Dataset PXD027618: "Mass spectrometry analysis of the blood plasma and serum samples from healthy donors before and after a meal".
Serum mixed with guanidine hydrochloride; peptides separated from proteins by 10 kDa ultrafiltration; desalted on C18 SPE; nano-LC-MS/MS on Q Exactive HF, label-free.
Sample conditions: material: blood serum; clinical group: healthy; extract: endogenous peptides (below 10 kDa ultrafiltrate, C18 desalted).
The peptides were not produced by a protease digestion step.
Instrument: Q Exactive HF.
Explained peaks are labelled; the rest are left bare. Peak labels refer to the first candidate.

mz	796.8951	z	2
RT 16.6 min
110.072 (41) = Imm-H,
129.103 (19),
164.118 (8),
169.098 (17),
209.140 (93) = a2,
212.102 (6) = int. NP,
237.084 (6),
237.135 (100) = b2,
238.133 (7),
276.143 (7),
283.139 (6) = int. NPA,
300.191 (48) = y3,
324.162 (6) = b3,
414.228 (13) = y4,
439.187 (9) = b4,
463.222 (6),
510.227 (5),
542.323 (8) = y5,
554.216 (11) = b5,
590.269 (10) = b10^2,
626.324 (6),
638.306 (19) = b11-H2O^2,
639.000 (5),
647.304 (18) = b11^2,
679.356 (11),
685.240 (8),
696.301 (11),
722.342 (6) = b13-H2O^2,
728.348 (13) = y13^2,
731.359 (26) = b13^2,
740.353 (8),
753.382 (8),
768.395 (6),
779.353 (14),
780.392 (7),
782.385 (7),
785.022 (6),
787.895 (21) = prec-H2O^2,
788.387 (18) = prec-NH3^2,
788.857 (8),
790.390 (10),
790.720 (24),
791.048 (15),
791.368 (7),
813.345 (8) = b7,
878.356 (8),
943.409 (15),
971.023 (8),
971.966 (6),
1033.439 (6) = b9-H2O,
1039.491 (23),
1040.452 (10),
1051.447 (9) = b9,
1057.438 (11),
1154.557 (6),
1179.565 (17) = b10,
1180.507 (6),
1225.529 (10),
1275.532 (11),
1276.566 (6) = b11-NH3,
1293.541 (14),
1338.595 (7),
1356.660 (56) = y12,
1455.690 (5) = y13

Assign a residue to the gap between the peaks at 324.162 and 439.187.
The difference is 115.025, which corresponds to aspartate (D), residue mass 115.027.

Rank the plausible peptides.
HVSDDMKTHKNPAL
Conf.: 99%
Other candidates: -

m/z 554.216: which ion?
m/z 554.216 is assigned as b5, that is, the first 5 residues (HVSDD), charge 1+.